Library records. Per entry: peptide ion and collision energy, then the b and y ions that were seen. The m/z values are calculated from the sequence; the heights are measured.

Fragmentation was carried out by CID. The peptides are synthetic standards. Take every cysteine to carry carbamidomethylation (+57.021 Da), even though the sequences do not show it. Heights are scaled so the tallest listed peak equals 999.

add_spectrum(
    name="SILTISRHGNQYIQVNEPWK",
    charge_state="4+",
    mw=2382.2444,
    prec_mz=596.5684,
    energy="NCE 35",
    mz=[167.100,201.123,280.147,314.207,333.192,337.169,360.537,386.240,386.703,403.223,415.255,430.245,450.732,454.769,457.577,483.280,495.272,507.274,528.339,538.267,540.301,559.287,570.981,588.806,590.301,604.331,615.371,619.311,652.010,652.835,673.330,684.360,685.862,690.689,728.383,738.367,742.404,771.472,772.399,806.434,806.897,855.968,900.457,908.531,928.464,965.553,977.511,1013.541,1035.529,1079.596,1119.077,1207.654],
    intensity=[1,27,6,9,8,33,6,5,70,26,13,110,61,17,236,51,374,49,22,573,39,102,219,213,30,300,28,12,102,42,365,34,999,29,93,10,542,31,348,628,628,106,414,27,2,8,27,14,5,3,1,1],
    assignment=["y2²⁺","b2","y4²⁺","b3","y2","y5²⁺","b10³⁺","b7²⁺","y6²⁺","b11³⁺","b4","y3","y7²⁺","b8²⁺","b12³⁺","b9²⁺","b13³⁺","y8²⁺","b5","y13³⁺","b10²⁺","y4","b15³⁺","y9²⁺","y14³⁺","b11²⁺","b6","y15³⁺","b17³⁺","y10²⁺","y5","b18³⁺","b12²⁺","y17³⁺","y18³⁺","y12²⁺","b13²⁺","b7","y6","b14²⁺","y13²⁺","b15²⁺","y7","b8","y15²⁺","b9","b17²⁺","y8","y17²⁺","b10","b19²⁺","b11"]
)

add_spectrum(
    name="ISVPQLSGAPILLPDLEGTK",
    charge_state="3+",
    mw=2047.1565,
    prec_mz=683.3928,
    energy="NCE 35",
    mz=[201.123,274.158,300.192,305.182,380.198,397.245,434.225,436.740,493.282,525.303,547.309,598.350,633.869,638.387,705.896,725.419,759.388,762.438,782.441,826.467,853.478,872.472,924.527,950.531,985.556,1063.615,1098.641,1176.699,1195.693,1266.730,1289.783],
    intensity=[28,8,71,12,124,34,9,54,50,99,40,227,45,268,82,47,999,47,28,30,213,270,70,33,64,149,25,242,22,4,111],
    assignment=["b2","y5²⁺","b3","y3","y7²⁺","b4","y4","y8²⁺","y9²⁺","b5","y5","y11²⁺","y12²⁺","b6","y14²⁺","b7","y7","y15²⁺","b8","y16²⁺","b9","y8","y18²⁺","b10","y9","b11","y10","b12","y11","y12","b13"]
)

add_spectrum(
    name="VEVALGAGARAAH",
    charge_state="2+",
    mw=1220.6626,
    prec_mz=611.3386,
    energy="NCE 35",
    mz=[227.114,229.118,298.151,327.178,328.187,399.224,412.230,447.749,454.252,462.767,497.283,498.285,512.308,525.289,533.804,561.804,569.329,582.311,640.366,653.348,697.388,710.369,768.425,823.453,894.490,924.526,993.559,995.563,1066.600,1122.601],
    intensity=[21,119,26,11,114,100,60,111,75,17,242,156,95,90,12,66,44,589,49,202,21,999,13,294,176,62,61,59,472,1],
    assignment=["y2","b2","y3","y7²⁺","b3","b4","y9²⁺","y10²⁺","y4","b10²⁺","y11²⁺","b11²⁺","b5","y5","b12²⁺","y12²⁺","b6","y6","b7","y7","b8","y8","b9","y9","y10","b10","y11","b11","b12","y12"]
)

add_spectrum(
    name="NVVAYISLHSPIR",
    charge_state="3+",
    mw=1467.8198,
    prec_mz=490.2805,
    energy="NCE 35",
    mz=[175.119,193.132,214.119,288.203,305.177,313.187,384.224,385.256,405.235,461.777,472.288,542.793,543.309,547.287,578.827,591.319,609.347,628.362,660.372,722.431,747.404,809.463,922.547,997.547,1156.647],
    intensity=[9,1,165,4,2,59,17,12,26,59,91,9,74,5,204,4,23,999,23,1,3,5,1,1,1],
    assignment=["y1","y3²⁺","b2","y2","y5²⁺","b3","b4","y3","y7²⁺","y8²⁺","y4","b10²⁺","y9²⁺","b5","y10²⁺","b11²⁺","y5","y11²⁺","b6","y6","b7","y7","y8","b9","y10"]
)

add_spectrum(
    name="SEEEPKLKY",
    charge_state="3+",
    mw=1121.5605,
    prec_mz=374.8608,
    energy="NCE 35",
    mz=[182.081,212.134,217.082,276.181,310.176,324.708,346.124,389.229,407.203,423.260,453.750,471.251,475.167,518.271,551.355,572.220,648.408,700.315,777.451,813.399],
    intensity=[413,14,294,30,96,565,55,21,17,41,999,257,112,236,13,4,209,3,3,4],
    assignment=["y1","y3²⁺","b2","y4²⁺","y2","y5²⁺","b3","y6²⁺","b7²⁺","y3","y7²⁺","b8²⁺","b4","y8²⁺","y4","b5","y5","b6","y6","b7"]
)

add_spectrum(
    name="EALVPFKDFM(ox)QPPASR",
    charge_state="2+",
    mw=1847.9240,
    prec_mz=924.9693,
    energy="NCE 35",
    mz=[262.151,314.171,333.188,413.239,430.241,475.232,510.292,524.279,527.294,596.793,597.797,655.352,657.361,670.327,710.352,718.853,758.879,768.387,785.456,794.397,802.388,824.929,860.448,900.483,949.456,1047.551,1064.483,1192.578,1194.586,1322.645,1339.646,1419.698,1436.699,1516.750,1535.767,1587.788,1648.852,1674.820,1719.889],
    intensity=[7,96,4,29,32,11,21,8,260,49,7,89,12,23,35,999,2,141,19,23,42,45,97,89,133,19,178,70,20,53,26,33,721,2,15,20,2,12,7],
    assignment=["y2","b3","y3","b4","y4","y8²⁺","b5","b9²⁺","y5","y10²⁺","b10²⁺","y6","b6","y11²⁺","b12²⁺","y12²⁺","b13²⁺","y13²⁺","b7","b14²⁺","y7","y14²⁺","y15²⁺","b8","y8","b9","y9","y10","b10","b11","y11","b12","y12","b13","y13","b14","y14","b15","y15"]
)

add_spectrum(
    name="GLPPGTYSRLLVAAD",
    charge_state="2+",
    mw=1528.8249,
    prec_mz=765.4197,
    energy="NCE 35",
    mz=[268.166,276.119,365.218,375.187,379.232,422.240,465.246,488.271,504.280,521.788,523.287,578.330,583.314,601.356,627.864,663.382,680.367,686.351,698.901,736.909,757.457,773.383,844.489,929.484,1007.552,1042.568,1108.600,1155.652,1165.621,1254.720,1262.674,1325.758,1359.727],
    intensity=[1,5,1,8,1,1,1,2,1,1,3,18,1,3,93,142,999,5,231,23,1,1,5,3,5,6,2,31,2,38,14,1,4],
    assignment=["b3","y3","b4","y4","y7²⁺","b5","b9²⁺","y5","y9²⁺","b10²⁺","b6","b11²⁺","y11²⁺","y6","b12²⁺","b13²⁺","y13²⁺","b7","b14²⁺","y14²⁺","y7","b8","y8","b9","y9","b10","y10","b11","y11","b12","y12","b13","y13"]
)

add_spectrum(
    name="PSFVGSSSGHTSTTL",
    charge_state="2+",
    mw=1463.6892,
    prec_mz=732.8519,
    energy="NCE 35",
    mz=[233.150,332.160,334.197,421.229,431.229,445.714,472.217,488.250,489.230,517.741,522.741,566.257,567.275,575.282,616.781,640.810,659.336,662.314,667.305,684.326,716.357,749.346,803.389,806.368,890.421,943.427,977.453,1034.475,1044.474,1131.506,1133.543,1232.554,1280.612,1333.602,1367.644],
    intensity=[31,177,35,12,221,3,27,53,4,4,144,106,30,63,174,207,114,57,298,28,139,9,160,24,240,339,218,999,264,186,319,102,116,7,50],
    assignment=["y2","b3","y3","y4","b4","y9²⁺","b10²⁺","b5","y10²⁺","y11²⁺","b11²⁺","b12²⁺","y12²⁺","b6","b13²⁺","y13²⁺","y6","b7","b14²⁺","y14²⁺","y7","b8","y8","b9","y9","b10","y10","y11","b11","b12","y12","b13","y13","b14","y14"]
)

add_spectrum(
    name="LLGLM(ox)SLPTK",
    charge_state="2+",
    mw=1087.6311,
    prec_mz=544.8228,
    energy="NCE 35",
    mz=[227.175,248.160,284.197,345.213,346.686,397.281,403.228,431.739,458.297,488.281,631.348,692.365,744.432,805.449,841.485,862.470,942.533,975.554],
    intensity=[183,19,69,385,62,38,14,111,62,161,61,225,176,49,9,999,26,28],
    assignment=["b2","y2","b3","y3","y6²⁺","b4","y7²⁺","y8²⁺","y4","y9²⁺","b6","y6","b7","y7","b8","y8","b9","y9"]
)